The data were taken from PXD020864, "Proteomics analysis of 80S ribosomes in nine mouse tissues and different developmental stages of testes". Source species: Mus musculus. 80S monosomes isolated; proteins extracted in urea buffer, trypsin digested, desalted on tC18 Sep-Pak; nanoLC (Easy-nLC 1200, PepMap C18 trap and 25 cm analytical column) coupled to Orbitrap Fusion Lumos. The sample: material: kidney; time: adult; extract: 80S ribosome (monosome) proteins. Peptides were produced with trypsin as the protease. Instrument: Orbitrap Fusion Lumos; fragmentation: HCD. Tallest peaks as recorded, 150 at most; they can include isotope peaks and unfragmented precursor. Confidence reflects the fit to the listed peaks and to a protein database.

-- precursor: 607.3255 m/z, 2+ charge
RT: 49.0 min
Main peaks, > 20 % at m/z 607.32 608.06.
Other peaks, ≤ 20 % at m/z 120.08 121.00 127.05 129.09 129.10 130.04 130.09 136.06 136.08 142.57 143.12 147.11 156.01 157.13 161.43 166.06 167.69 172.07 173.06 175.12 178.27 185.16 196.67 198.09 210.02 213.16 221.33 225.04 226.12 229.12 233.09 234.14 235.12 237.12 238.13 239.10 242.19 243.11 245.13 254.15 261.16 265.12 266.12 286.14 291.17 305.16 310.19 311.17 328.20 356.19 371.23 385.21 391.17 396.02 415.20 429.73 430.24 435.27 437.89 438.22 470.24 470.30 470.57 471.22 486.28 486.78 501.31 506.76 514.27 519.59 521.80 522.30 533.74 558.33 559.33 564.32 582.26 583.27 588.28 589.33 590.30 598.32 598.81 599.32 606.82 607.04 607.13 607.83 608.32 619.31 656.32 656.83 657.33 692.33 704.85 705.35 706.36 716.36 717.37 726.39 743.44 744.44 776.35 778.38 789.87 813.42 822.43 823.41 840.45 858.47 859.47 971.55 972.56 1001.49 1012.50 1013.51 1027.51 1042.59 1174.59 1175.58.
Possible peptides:
1. GNAIDGKGPIGSK - fairly confident
Modifications: none
Chemical formula: C51H88N16O18
Calculated mass: 1212.6463 Da
Explained intensity: 24%
Protein's organism: Mus musculus
Measured neutral mass: 1212.636 Da
Cleavage: one end was not made by the enzyme
Order not shown by the fragments: G1-N2, G6-K7, P9-I10
Ion assignments: y1-H2O 129.10; y1-NH3 130.09; y1 147.11; b2 172.07; y2 234.14; b3 243.11; int. IDG 286.14; y3 291.17; a4 328.20; b4 356.19; y9++ 429.73; y9++ M+1 430.24; b5 471.22; y10++ 486.28; y10++ M+1 486.78; y5 501.31; y11++ 521.80; y11++ M+1 522.30; y6 558.33; y6 M+1 559.33; p-H2O++ 598.32; p-NH3++ 598.81; p-NH3++ M+1 599.32; y8 743.44; y8 M+1 744.44; y9-H2O 840.45; y9 858.47; y9 M+1 859.47; y10 971.55; y10 M+1 972.56; y11 1042.59